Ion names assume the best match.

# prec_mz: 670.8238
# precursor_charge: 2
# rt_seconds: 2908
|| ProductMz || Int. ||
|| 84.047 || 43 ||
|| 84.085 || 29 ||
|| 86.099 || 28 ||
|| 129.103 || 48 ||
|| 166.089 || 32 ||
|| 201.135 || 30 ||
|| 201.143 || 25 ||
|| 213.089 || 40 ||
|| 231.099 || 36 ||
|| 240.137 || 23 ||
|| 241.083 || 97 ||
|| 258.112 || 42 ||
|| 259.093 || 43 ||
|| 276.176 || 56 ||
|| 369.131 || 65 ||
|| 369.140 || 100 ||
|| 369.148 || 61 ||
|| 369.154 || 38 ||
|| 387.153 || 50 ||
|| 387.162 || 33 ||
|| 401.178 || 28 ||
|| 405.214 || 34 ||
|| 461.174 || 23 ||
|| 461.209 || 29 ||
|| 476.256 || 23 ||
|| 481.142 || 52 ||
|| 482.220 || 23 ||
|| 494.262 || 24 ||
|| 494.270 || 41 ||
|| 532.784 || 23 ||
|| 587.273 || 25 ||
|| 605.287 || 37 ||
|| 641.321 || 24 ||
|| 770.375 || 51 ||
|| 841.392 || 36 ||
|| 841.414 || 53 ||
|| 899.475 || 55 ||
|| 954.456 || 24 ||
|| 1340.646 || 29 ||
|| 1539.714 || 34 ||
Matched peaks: {"369.140": "b3-18", "241.083": "b2-18", "841.414": "y7", "770.375": "y6", "387.153": "b3", "259.093": "b2", "231.099": "a2", "405.214": "internal-EFK", "166.089": "y1", "1340.646": "precursor", "86.099": "Imm-L/I", "494.262": "y4", "476.256": "y4-18", "482.220": "b4-18"}
Leading candidate: EEQIAEFKEAF (prob. 0.99)
Chemical formula: C61H89N13O21
Theoretical neutral mass: 1339.6296 Da
Precursor mass error: +2.6 ppm
Bonds covered: 6 of 10
From protein: Calmodulin-1 (CALM1, P0DP23)
Taxon: Homo sapiens
Measured neutral mass: 1339.633 Da
Residues the ladder does not order: E6-F7, K8-A10

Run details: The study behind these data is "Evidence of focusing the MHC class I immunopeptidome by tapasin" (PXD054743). The specimen is from Homo sapiens. Enzyme: none (no digestion step). Spectra from TripleTOF 5600.